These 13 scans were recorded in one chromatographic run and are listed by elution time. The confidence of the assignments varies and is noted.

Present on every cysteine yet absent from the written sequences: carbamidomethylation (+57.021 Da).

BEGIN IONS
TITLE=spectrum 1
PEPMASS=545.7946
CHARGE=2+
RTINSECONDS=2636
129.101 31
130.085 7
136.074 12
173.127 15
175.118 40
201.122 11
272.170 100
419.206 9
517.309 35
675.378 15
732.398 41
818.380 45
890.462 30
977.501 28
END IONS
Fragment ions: 175.118 = y1 +R; 517.309 = y5; 675.378 = y7 +SA; 732.398 = y8 +G; 890.462 = y10 +GT; 977.501 = y11 +S; 201.122 = b2 +LS; 173.127 = a2
Proposed peptides:
* LSGTGSAGATIR - near certain, 99%
Monoisotopic mass: 1089.5778 Da
Share of listed intensity explained: 51%
Precursor neutral mass: 1089.575 Da

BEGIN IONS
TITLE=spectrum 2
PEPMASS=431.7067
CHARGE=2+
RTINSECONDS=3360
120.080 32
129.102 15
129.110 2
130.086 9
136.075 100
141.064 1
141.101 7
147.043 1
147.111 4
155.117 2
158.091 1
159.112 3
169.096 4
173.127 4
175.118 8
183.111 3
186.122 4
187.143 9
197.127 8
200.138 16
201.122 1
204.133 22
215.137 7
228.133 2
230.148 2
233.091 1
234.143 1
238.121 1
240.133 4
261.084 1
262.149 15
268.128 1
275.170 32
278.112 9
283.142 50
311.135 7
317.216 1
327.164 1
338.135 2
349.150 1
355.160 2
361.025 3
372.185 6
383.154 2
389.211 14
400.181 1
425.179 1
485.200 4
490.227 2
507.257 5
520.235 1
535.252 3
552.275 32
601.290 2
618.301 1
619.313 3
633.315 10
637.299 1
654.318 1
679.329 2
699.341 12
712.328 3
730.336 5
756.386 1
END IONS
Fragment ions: 147.111 = y1 +K; 275.170 = y2 +Q; 552.275 = y5 +GYG; 699.341 = y6 +F; 311.135 = b2 +YF; 129.102 = y1-H2O; 130.086 = y1-NH3; 535.252 = y5-NH3; 268.128 = y5-NH3^2; 283.142 = a2; 278.112 = int. GYG; 349.150 = int. YGQ; 425.179 = int. FGYG; 120.080 = Imm-F; 136.075 = Imm-Y
Proposed peptides:
* YFGYGQK - long shot, 25%
* YFYGGQK - long shot, 5%
These differ by one swap of neighbours.
Precursor neutral mass: 861.399 Da

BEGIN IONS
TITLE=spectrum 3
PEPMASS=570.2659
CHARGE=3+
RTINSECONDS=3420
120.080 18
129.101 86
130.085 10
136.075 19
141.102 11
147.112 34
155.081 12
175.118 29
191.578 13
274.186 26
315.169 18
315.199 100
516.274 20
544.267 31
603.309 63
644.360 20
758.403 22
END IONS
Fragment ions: 147.112 = y1 +K; 315.199 = y3 +PA; 644.360 = y6 +SIE; 758.403 = y7 +N; 544.267 = b6; 129.101 = y1-H2O; 130.085 = y1-NH3; 516.274 = a6
Proposed peptides:
* SGKDGVM(+15.99)EMNSIEPAK - toss-up, 55%
* SGKDGVMEM(+15.99)NSIEPAK - long shot, 35%
The doubt is over which residue is modified.
Protein: Solute carrier family 2, facilitated glucose transporter member 3 (SLC2A3, P11169)
Location: 475-490
Organism: Homo sapiens
Precursor neutral mass: 1707.776 Da

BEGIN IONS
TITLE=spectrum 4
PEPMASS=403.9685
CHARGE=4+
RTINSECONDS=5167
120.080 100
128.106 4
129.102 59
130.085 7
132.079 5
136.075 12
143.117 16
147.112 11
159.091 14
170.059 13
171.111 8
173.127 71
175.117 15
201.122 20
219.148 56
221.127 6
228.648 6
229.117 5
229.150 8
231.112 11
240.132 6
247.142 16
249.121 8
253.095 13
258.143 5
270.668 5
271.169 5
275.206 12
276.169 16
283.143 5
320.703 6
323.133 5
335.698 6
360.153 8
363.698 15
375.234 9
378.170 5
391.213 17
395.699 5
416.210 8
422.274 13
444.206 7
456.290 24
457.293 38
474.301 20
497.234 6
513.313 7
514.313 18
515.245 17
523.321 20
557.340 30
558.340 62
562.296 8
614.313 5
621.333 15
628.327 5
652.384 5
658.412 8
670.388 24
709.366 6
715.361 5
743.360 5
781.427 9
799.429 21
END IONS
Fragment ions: 147.112 = y1 +K; 275.206 = y2 +K; 422.274 = y3 +F; 523.321 = y4 +T; 670.388 = y5 +F; 335.698 = y5^2; 799.429 = y6 +E; 201.122 = b2 +SL; 258.143 = b5^2 +KEG; 715.361 = b7 +EA; 129.102 = y1-H2O; 130.085 = y1-NH3; 652.384 = y5-H2O; 781.427 = y6-H2O; 391.213 = y6-H2O^2; 173.127 = a2; 444.206 = int. KEGE; 120.080 = Imm-F
Proposed peptides:
* SLKEGEAVEFTFKK - near certain, 99%
Monoisotopic mass: 1611.8508 Da
Share of listed intensity explained: 41%
Precursor neutral mass: 1611.845 Da

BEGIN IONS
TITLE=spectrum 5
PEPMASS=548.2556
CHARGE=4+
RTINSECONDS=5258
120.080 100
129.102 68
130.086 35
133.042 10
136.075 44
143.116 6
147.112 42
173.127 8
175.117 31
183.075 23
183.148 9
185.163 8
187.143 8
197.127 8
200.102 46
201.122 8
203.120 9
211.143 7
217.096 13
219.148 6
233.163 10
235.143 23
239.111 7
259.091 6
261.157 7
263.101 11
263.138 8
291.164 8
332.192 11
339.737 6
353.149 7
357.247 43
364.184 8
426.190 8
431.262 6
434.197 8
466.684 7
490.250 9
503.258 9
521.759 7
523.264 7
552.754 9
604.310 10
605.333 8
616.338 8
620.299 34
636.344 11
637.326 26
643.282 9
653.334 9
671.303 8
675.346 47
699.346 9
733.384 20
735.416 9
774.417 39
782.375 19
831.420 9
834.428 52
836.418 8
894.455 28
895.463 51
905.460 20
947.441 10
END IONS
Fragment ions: 147.112 = y1 +K; 357.247 = y3 +PL; 604.310 = y5 +SC; 675.346 = y6 +A; 774.417 = y7 +V; 905.460 = y8 +M; 521.759 = y9^2 +H; 426.190 = b3 +KCH; 643.282 = b10^2; 129.102 = y1-H2O; 130.086 = y1-NH3; 120.080 = Imm-F; 133.042 = Imm-C(cam)
Proposed peptides:
* KCHFCQSISHMVASCPLK - very likely, 90%
Monoisotopic mass: 2189.0002 Da
Share of listed intensity explained: 38%
Protein: Protein lin-28 homolog A (LIN28A, Q9H9Z2)
Location: 160-177
Organism: Homo sapiens
Precursor neutral mass: 2188.993 Da

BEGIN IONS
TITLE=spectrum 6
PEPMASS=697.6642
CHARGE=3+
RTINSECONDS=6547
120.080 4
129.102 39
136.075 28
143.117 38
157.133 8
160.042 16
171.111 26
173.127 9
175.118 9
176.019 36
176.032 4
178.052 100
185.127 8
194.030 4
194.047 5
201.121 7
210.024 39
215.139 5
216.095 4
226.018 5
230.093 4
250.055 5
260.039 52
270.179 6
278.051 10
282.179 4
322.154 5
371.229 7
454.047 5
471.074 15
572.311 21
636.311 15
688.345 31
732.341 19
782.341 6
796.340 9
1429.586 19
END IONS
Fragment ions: 175.118 = y1 +R; 322.154 = y2 +M(+15.99); 636.311 = y5 +SNI; 796.340 = y6 +C; 171.111 = b2 +GL; 270.179 = b3 +V; 371.229 = b4 +T; 572.311 = y5-CH4SO; 732.341 = y6-CH4SO; 1429.586 = y11-CH4SO; 143.117 = a2; 136.075 = Imm-Y
Proposed peptides:
* GLVTVKPCYNYCSNIM(+15.99)R - very likely, 90%
Monoisotopic mass: 2089.9747 Da
Share of listed intensity explained: 32%
Precursor neutral mass: 2089.971 Da

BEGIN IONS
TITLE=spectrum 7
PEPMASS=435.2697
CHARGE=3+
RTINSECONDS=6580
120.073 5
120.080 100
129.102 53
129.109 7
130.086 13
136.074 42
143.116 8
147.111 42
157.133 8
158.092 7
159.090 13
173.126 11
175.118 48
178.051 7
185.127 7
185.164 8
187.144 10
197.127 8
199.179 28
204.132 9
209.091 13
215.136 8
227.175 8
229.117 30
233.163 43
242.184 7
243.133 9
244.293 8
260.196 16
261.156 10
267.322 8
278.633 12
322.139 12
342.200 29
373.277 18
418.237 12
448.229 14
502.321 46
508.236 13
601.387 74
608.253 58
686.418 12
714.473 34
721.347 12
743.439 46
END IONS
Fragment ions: 147.111 = y1 +K; 260.196 = y2 +I; 373.277 = y3 +L; 187.144 = y3^2; 601.387 = y5 +LD; 714.473 = y6 +I; 229.117 = b2 +EV; 342.200 = b3 +L; 129.102 = y1-H2O; 130.086 = y1-NH3; 242.184 = y2-H2O; 120.080 = Imm-F
Proposed peptides:
* EVLTFILDLIK - very likely, 90%
Monoisotopic mass: 1302.7799 Da
Share of listed intensity explained: 43%
Precursor neutral mass: 1302.787 Da

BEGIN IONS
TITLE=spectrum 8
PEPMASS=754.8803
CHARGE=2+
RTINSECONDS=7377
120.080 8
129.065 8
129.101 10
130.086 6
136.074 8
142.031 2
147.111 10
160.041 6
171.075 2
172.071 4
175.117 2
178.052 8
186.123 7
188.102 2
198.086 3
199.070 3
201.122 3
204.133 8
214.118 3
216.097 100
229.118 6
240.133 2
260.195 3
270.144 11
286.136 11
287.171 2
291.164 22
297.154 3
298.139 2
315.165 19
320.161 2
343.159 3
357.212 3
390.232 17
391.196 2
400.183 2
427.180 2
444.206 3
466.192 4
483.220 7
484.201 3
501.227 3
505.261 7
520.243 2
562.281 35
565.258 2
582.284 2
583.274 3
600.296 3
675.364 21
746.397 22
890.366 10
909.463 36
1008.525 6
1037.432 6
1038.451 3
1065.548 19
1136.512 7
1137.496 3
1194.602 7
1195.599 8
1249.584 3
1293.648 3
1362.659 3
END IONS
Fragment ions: 175.117 = y1 +R; 909.463 = y8; 1008.525 = y9 +V; 1065.548 = y10 +G; 1293.648 = y12 +VE; 216.097 = b3 +GTG; 315.165 = b4 +V; 444.206 = b5 +E; 501.227 = b6 +G; 600.296 = b7 +V; 198.086 = b3-H2O; 297.154 = b4-H2O; 483.220 = b6-H2O; 582.284 = b7-H2O; 188.102 = a3; 287.171 = a4; 214.118 = int. GVG; 286.136 = int. GVE; 343.159 = int. GVEG
Proposed peptides:
* GTGVEGVGHLQDPSR - very likely, 90%
Monoisotopic mass: 1507.7379 Da
Share of listed intensity explained: 42%
Protein: Isoform 3 of UDP-galactose translocator (SLC35A2, P78381-3)
Location: 209-223
Organism: Homo sapiens
Precursor neutral mass: 1507.746 Da

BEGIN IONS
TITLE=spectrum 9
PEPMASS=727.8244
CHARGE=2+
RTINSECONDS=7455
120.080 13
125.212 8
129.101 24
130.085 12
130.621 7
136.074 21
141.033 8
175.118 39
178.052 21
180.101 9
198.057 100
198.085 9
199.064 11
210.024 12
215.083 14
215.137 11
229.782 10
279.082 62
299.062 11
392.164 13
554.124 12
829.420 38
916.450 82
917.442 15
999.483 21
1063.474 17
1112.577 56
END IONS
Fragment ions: 175.118 = y1 +R; 829.420 = y7; 916.450 = y8 +S; 1063.474 = y9 +M(+15.99); 279.082 = b2 +M(+15.99)M; 392.164 = b3 +L; 999.483 = y9-CH4SO; 215.083 = b2-CH4SO; 120.080 = Imm-F; 136.074 = Imm-Y
Proposed peptides:
* M(+15.99)MLM(+15.99)STATAFYR - toss-up, 55%
* MM(+15.99)LM(+15.99)STATAFYR - long shot, 35%
The doubt is over which residue is modified.
Protein: Microsomal glutathione S-transferase 1 (MGST1, P10620)
Location: 27-38
Organism: Homo sapiens
Precursor neutral mass: 1453.634 Da

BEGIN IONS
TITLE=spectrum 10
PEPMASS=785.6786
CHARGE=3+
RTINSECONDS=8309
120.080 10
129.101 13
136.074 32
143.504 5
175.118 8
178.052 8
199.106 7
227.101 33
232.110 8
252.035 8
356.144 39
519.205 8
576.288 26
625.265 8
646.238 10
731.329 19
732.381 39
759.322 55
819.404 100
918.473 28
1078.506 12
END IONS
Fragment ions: 175.118 = y1 +R; 576.288 = y4 +NTW; 732.381 = y6 +GV; 819.404 = y7 +S; 918.473 = y8 +V; 1078.506 = y9 +C; 646.238 = b6; 759.322 = b7 +I; 731.329 = a7; 199.106 = int. PE-CO; 227.101 = int. PE; 356.144 = int. PEE; 519.205 = int. PEEY; 120.080 = Imm-F; 136.074 = Imm-Y
Proposed peptides:
* FGSHCGIPEEYCVSGVNTWR - very likely, 90%
Monoisotopic mass: 2354.0208 Da
Share of listed intensity explained: 89%
Protein: Myoferlin (MYOF, Q9NZM1)
Location: 1649-1668
Organism: Homo sapiens
Precursor neutral mass: 2354.014 Da

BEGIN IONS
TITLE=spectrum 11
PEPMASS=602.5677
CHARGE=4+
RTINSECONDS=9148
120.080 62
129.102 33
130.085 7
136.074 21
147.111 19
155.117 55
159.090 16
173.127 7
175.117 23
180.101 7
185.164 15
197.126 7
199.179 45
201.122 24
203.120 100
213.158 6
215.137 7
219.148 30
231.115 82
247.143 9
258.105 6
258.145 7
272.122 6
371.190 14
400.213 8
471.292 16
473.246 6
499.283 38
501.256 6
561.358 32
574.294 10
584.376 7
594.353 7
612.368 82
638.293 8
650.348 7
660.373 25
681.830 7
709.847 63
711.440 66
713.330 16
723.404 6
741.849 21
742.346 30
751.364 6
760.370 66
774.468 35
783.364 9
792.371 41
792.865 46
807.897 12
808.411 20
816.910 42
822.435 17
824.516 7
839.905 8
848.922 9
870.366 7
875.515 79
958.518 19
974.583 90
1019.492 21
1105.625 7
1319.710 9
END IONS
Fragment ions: 175.117 = y1 +R; 638.293 = y5; 713.330 = y12^2; 741.849 = y13^2 +G; 792.371 = y14^2 +T; 848.922 = y15^2 +L; 400.213 = b4; 499.283 = b5 +V; 612.368 = b6 +I; 711.440 = b7 +V; 824.516 = b8 +L; 473.246 = y4-CH4SO; 574.294 = y5-CH4SO; 709.847 = y13-CH4SO^2; 760.370 = y14-CH4SO^2; 783.364 = y14-H2O^2; 816.910 = y15-CH4SO^2; 839.905 = y15-H2O^2; 594.353 = b6-H2O; 471.292 = a5; 584.376 = a6; 272.122 = int. GDV; 371.190 = int. GDVV; 501.256 = int. TGWR; 120.080 = Imm-F; 159.090 = Imm-W; 742.346 = y13^2 M+1
Proposed peptides:
* KGDVVIVLTGWRPGSGFTNTM(+15.99)R - very likely, 90%
Monoisotopic mass: 2406.2478 Da
Share of listed intensity explained: 42%
Precursor neutral mass: 2406.242 Da

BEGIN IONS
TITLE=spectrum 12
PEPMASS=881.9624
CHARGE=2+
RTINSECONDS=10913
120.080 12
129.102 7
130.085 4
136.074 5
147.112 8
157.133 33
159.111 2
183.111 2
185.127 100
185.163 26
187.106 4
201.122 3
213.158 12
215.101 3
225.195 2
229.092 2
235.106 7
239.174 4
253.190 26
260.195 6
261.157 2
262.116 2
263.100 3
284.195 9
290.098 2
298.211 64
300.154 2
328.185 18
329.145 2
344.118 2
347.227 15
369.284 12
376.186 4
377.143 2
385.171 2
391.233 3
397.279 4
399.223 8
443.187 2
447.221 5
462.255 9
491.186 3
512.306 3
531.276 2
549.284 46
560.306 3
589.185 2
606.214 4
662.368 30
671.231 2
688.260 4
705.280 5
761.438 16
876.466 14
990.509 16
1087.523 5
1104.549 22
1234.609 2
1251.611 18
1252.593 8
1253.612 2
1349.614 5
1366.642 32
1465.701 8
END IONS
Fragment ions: 147.112 = y1 +K; 1251.611 = y10; 1366.642 = y11 +D; 1465.701 = y12 +V; 185.127 = b2 +AI; 298.211 = b3 +L; 397.279 = b4 +V; 512.306 = b5 +D; 129.102 = y1-H2O; 130.085 = y1-NH3; 1349.614 = y11-NH3; 157.133 = a2; 369.284 = a4; 185.163 = int. LV-CO; 187.106 = int. VD-CO; 213.158 = int. LV; 215.101 = int. VD; 328.185 = int. LVD; 136.074 = Imm-Y
Proposed peptides:
* AILVDWLVEVGEEYK - very likely, 90%
Monoisotopic mass: 1761.9189 Da
Share of listed intensity explained: 53%
Precursor neutral mass: 1761.910 Da

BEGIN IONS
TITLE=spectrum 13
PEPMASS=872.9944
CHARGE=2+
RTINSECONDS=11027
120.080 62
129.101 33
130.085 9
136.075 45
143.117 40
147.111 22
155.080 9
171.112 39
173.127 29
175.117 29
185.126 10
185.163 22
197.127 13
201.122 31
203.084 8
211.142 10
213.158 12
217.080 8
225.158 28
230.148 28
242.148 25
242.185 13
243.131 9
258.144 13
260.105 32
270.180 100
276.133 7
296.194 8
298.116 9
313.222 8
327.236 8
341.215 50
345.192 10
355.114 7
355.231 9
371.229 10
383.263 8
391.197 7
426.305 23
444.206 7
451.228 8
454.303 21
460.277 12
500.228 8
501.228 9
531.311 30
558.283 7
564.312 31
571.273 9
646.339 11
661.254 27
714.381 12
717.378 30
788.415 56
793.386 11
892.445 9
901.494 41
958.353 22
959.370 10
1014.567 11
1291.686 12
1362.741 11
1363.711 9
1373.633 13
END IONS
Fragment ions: 147.111 = y1 +K; 460.277 = y4 +ELA; 531.311 = y5 +A; 646.339 = y6 +D; 717.378 = y7 +A; 788.415 = y8 +A; 901.494 = y9 +L; 1014.567 = y10 +L; 1291.686 = y12 +YN; 1362.741 = y13 +A; 171.112 = b2 +GL; 270.180 = b3 +V; 383.263 = b4 +I; 454.303 = b5 +A; 129.101 = y1-H2O; 130.085 = y1-NH3; 201.122 = y2-NH3; 313.222 = y3-H2O; 714.381 = b7-NH3; 143.117 = a2; 242.185 = a3; 426.305 = a5; 185.126 = int. IA; 185.163 = int. LV-CO; 213.158 = int. LV; 243.131 = int. EL; 341.215 = int. NLL; 391.197 = int. YNL; 136.075 = Imm-Y
Proposed peptides:
* GLVIAYNLLAADAELAK - near certain, 99%
Monoisotopic mass: 1743.9771 Da
Share of listed intensity explained: 57%
Protein: Protein unc-45 homolog B (UNC45B, Q8IWX7)
Location: 868-884
Organism: Homo sapiens
Precursor neutral mass: 1743.974 Da

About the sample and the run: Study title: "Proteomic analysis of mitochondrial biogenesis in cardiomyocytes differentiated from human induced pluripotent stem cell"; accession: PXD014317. Species listed for the study: Homo sapiens and Mus musculus. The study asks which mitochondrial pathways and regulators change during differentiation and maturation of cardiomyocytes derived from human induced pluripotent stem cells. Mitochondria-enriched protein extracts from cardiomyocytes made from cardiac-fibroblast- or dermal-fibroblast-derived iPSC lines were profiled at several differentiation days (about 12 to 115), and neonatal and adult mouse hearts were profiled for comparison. Protease: trypsin. Mass spectrometer used: Q Exactive.